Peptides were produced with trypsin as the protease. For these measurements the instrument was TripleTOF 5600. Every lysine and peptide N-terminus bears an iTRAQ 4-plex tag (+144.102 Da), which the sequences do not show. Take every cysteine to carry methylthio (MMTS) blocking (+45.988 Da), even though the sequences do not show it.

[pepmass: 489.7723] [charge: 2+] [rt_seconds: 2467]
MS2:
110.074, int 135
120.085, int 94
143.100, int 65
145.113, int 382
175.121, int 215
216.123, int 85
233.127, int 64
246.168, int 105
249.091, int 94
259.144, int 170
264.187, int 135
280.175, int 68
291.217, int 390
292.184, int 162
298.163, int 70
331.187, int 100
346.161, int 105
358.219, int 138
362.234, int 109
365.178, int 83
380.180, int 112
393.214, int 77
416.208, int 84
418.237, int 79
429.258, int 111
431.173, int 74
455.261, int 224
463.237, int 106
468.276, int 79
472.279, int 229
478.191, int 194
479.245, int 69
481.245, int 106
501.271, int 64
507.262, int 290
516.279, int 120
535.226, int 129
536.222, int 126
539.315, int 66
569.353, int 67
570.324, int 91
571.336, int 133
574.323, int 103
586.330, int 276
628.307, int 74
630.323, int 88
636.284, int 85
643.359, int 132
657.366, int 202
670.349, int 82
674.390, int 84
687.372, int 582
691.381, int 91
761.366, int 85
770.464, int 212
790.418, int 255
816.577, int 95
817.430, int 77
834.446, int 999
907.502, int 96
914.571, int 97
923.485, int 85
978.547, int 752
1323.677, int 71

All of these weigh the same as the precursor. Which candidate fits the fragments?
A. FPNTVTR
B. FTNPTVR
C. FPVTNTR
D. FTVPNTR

Answer: B
Ion matches (b and y): 3 for A, 6 for B, 3 for C and 4 for D.

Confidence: almost certain
Peak assignments: precursor at 978.547; y_6 at 687.372; b_3 at 507.262; y_5 at 586.330; y_4 at 472.279; y_4-NH3 at 455.261; y_1 at 175.121; b_1 at 292.184; a_1 at 264.187; y_6-NH3 at 670.349